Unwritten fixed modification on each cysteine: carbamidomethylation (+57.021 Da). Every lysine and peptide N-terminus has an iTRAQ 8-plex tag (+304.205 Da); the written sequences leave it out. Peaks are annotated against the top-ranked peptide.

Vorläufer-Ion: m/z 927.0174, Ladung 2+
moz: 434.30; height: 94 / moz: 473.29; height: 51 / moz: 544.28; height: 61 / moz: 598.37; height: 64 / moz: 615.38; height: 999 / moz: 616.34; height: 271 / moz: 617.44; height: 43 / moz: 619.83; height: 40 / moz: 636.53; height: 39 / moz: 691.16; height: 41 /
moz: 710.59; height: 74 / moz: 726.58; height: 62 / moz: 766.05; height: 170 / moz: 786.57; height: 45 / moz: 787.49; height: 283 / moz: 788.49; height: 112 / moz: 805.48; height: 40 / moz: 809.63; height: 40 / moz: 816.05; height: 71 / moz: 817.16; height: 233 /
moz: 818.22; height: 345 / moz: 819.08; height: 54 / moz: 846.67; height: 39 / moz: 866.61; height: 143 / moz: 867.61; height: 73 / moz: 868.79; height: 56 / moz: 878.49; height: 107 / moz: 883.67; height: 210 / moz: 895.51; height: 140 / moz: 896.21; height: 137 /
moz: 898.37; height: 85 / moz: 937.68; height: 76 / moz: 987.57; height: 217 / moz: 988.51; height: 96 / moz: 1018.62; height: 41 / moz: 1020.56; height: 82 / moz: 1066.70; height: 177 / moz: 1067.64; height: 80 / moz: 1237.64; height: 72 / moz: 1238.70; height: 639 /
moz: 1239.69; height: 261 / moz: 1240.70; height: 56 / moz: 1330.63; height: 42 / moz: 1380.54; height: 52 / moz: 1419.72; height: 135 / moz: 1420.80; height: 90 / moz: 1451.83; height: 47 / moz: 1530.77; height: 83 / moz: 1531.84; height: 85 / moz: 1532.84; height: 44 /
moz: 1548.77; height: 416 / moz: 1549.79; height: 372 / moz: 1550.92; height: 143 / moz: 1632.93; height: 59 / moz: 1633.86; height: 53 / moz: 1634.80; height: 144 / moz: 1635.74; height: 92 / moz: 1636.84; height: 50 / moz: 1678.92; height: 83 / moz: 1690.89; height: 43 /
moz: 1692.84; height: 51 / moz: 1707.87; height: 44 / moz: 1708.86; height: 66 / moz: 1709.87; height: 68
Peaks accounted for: y4 at 473.29, y5 at 544.28, y6 at 615.38, y8 at 787.49, y10 at 987.57, y11 at 1419.72, y11 2+ at 710.59, b1 at 434.30, b2 at 866.61, b3 at 937.68, b4 at 1066.70, b6 at 1238.70, b9 at 1451.83, b11 at 1678.92, y6-NH3 at 598.37, y6 isotope at 616.34, y8 isotope at 788.49, b2 isotope at 867.61, y10 isotope at 988.51, b4 isotope at 1067.64, b6 isotope at 1239.69, y11 isotope at 1420.80
Likeliest peptide: EKAEGDAAALNR
Confidence: 0.99
Monoisotopic mass: 1852.0264 Da | Explained intensity: 50% | Bonds covered: 9 of 11 | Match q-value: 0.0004 | Source protein: Tropomyosin alpha-4 chain (Tpm4, P09495) | Neutral mass: 1852.020 Da

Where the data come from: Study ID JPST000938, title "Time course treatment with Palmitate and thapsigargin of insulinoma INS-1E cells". This sample is of Rattus rattus origin. Sample details: material: INS-1E insulinoma cells; strain: INS-1E. The proteins had been digested by trypsin. Run on LTQ Orbitrap Velos, fragmented with CID. Expect fragment mass errors of up to 0.5 m/z.